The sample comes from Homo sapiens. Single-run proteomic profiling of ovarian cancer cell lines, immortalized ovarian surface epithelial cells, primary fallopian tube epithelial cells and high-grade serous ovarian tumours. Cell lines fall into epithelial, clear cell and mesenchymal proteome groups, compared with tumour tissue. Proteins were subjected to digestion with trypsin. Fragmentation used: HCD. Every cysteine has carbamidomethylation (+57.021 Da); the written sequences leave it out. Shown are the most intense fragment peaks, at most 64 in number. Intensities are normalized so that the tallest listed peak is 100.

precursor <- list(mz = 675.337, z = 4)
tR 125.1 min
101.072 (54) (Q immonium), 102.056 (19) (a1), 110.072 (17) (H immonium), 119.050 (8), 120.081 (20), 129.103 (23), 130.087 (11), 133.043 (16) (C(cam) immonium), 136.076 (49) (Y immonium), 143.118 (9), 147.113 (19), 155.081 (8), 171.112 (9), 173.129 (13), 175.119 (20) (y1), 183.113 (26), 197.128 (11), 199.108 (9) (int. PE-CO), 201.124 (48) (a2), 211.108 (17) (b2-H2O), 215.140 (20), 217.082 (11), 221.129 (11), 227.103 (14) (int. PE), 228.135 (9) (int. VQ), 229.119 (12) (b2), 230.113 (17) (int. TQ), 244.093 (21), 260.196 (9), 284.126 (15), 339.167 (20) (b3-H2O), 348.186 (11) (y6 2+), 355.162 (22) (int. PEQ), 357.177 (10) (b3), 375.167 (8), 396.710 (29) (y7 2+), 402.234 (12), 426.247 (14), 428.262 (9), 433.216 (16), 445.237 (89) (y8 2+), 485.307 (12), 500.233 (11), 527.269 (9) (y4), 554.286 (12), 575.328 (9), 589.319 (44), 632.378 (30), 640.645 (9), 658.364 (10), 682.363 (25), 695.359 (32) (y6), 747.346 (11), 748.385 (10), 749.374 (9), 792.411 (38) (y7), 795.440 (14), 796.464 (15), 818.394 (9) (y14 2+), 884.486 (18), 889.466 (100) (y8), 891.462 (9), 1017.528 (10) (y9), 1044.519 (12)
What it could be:
1. EVQPLHVVCPEQYTQPPPAQSHR via the M+1 peak: 0.90
Monoisotopic mass: 2696.3129 Da; Intensity explained: 55%; Bond coverage: 9 of 22; From protein: Integrator complex subunit 9 (INTS9, Q9NV88); Residues: 463-485; Protein's organism: Homo sapiens; Order not fixed by the main ion series: E1-V2, P4-C9, P10-T14, P18-A19, Q20-H22